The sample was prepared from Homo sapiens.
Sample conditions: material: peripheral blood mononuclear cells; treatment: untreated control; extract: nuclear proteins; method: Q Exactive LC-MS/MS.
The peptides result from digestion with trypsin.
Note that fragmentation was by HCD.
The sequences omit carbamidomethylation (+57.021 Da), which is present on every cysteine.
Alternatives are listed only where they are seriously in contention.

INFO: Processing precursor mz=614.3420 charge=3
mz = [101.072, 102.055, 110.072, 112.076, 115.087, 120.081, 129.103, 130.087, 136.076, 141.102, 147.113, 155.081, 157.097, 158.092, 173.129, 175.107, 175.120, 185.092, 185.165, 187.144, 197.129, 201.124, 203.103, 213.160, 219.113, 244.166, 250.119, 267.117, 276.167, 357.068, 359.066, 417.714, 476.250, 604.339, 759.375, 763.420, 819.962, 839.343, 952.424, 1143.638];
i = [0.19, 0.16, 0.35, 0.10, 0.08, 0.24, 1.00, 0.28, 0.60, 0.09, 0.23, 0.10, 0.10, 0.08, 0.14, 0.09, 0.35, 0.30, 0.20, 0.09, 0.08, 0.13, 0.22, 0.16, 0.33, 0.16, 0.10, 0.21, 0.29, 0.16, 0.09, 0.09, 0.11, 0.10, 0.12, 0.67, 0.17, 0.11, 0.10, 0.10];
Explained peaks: 175.120 y1; 276.167 y2; 476.250 y4; 604.339 y5; 1143.638 y10; 763.420 y13++; 819.962 y14++; 203.103 b2; 158.092 y1-NH3; 185.092 b2-H2O; 175.107 a2; 102.055 E immonium
Best match: TTLPERPLTEVKAETR (90%)
Error: -0.7 ppm
Intensity explained: 32%
Protein: Serine/threonine-protein phosphatase 1 regulatory subunit 10 (PPP1R10, Q96QC0)
Location: 168-183
Neutral mass: 1840.004 Da
Residues whose order the peaks leave open: P4-R6, P7-V11, A13-E14